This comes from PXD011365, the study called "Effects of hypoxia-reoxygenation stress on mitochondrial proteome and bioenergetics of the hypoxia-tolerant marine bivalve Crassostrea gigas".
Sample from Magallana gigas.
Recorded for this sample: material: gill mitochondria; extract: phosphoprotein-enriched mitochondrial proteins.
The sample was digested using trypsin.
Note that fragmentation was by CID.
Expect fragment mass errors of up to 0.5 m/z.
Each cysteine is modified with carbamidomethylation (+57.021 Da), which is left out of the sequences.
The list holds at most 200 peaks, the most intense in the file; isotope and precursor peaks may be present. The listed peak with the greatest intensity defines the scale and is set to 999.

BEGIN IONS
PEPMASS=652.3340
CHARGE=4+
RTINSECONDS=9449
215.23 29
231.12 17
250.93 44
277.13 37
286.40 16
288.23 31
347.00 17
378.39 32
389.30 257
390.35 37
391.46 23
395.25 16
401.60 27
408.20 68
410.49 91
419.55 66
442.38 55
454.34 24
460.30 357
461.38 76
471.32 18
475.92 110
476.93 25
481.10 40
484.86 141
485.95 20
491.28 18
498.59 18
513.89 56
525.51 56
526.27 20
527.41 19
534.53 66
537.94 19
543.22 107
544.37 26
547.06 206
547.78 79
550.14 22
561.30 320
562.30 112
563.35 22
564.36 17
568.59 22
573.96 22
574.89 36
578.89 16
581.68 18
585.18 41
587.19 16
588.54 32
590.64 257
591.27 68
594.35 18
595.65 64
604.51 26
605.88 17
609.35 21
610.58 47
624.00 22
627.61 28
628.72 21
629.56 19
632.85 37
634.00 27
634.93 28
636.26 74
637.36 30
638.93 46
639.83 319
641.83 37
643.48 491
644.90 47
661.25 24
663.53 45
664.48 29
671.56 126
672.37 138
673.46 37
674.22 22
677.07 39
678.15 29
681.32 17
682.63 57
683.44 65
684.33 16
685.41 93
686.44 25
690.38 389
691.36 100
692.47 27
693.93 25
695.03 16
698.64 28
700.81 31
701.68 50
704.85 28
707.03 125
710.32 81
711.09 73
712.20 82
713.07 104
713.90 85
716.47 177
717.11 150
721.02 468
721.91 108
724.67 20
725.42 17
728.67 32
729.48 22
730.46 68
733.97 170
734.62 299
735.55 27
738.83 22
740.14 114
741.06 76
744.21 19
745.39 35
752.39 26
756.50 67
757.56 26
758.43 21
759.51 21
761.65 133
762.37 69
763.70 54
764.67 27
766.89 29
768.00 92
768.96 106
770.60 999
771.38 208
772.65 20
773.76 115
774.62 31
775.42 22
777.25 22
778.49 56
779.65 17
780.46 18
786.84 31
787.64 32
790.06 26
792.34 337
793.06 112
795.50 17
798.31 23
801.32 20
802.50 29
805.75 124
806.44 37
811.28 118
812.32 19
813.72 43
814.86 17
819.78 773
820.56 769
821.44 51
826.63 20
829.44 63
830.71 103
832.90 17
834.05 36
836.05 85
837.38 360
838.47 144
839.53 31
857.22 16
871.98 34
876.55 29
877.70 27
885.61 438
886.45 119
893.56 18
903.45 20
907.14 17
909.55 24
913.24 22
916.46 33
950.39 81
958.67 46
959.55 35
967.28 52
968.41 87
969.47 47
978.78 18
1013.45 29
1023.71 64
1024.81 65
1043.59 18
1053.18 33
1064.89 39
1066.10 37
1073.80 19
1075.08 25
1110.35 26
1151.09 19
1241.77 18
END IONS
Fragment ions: 288.23 [y2] | 389.30 [y3] | 460.30 [y4] | 561.30 [y5] | 690.38 [y6] | 837.38 [y7] | 968.41 [y8] | 484.86 [y8 2+] | 1013.45 [b10] | 685.41 [b13 2+] | 721.02 [b14 2+] | 770.60 [b15 2+] | 819.78 [b16 2+] | 885.61 [b17 2+] | 672.37 [y6-H2O] | 811.28 [b8-H2O] | 390.35 [y3 isotope] | 461.38 [y4 isotope] | 562.30 [y5 isotope] | 673.46 [y6-H2O isotope] | 691.36 [y6 isotope] | 812.32 [b8-H2O isotope] | 838.47 [y7 isotope] | 969.47 [y8 isotope]
Match: VDANADDQIAKDLAVVMFETATLR
Posterior probability: 99%
Runners-up: -
Calculated monoisotopic mass: 2605.3058 Da; Mass error: +0.4 ppm; Matched intensity: 35%; Backbone bonds with an ion: 11 of 23; Species: Magallana gigas